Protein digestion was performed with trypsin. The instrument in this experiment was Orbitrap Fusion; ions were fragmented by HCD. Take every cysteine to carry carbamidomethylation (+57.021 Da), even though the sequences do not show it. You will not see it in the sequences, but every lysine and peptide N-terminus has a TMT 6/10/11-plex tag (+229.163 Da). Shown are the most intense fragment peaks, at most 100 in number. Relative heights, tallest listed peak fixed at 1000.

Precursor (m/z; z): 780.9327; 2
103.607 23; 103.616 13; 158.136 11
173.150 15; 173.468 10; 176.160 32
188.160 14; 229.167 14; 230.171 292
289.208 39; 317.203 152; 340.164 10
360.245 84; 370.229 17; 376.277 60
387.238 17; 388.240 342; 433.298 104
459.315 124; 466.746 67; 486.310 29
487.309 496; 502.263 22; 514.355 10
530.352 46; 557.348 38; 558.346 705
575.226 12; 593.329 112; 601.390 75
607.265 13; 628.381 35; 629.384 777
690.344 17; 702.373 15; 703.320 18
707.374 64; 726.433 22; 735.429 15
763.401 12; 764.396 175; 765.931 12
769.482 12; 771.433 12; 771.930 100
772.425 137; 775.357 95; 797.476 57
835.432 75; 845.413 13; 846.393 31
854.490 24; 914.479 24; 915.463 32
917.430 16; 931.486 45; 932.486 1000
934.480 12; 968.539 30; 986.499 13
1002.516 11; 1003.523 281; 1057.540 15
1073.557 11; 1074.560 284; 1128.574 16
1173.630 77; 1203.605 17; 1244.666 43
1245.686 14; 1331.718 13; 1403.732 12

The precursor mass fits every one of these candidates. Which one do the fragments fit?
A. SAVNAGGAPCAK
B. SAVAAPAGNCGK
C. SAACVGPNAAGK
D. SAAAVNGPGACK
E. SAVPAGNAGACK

B, that is, SAVAAPAGNCGK.

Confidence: 99%
Assignments:
* 230.171 = tag ion
* 289.208 = a1
* 317.203 = b1
* 340.164 = internal PAGN
* 360.245 = a2
* 370.229 = b2-H2O
* 376.277 = y1
* 388.240 = b2
* 433.298 = y2
* 459.315 = a3
* 466.746 = y7²⁺
* 487.309 = b3
* 502.263 = y8²⁺
* 530.352 = a4
* 558.346 = b4
* 593.329 = y3
* 601.390 = a5
* 629.384 = b5
* 690.344 = y4-NH3
* 707.374 = y4
* 726.433 = b6
* 764.396 = y5
* 769.482 = a7
* 771.930 = prec-H2O²⁺
* 772.425 = prec-NH3²⁺
* 797.476 = b7
* 835.432 = y6
* 854.490 = b8
* 915.463 = y7-NH3
* 932.486 = y7
* 968.539 = b9
* 986.499 = y8-NH3
* 1003.523 = y8
* 1057.540 = y9-NH3
* 1074.560 = y9
* 1128.574 = b10
* 1173.630 = y10
* 1244.666 = y11